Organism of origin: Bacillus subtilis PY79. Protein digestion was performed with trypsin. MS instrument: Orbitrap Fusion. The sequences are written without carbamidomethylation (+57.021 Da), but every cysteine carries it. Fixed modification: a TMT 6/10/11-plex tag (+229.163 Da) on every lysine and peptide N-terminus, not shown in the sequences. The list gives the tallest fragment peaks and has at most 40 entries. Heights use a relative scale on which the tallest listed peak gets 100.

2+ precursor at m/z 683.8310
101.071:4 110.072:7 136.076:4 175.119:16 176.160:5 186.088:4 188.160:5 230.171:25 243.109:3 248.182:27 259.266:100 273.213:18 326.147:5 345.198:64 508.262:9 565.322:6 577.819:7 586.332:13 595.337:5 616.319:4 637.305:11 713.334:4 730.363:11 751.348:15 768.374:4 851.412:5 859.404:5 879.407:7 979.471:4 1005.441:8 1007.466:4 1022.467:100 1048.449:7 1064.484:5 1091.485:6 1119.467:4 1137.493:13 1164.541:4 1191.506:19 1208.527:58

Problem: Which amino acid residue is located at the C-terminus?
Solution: Arginine [R].

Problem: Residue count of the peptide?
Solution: 9 residues long.

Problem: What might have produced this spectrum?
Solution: N[Deamidated]YENQQGQR (confident)

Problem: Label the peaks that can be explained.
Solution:
101.071 imm(Q)
136.076 imm(Y)
175.119 y1
186.088 internal-QG
230.171 tag ion
243.109 internal-NQ
345.198 b1
508.262 b2
616.319 y5
637.305 b3
713.334 y6-NH3
730.363 y6
751.348 b4
851.412 a5
859.404 y7
879.407 b5
979.471 a6
1005.441 y8-NH3
1007.466 b6
1022.467 y8
1064.484 b7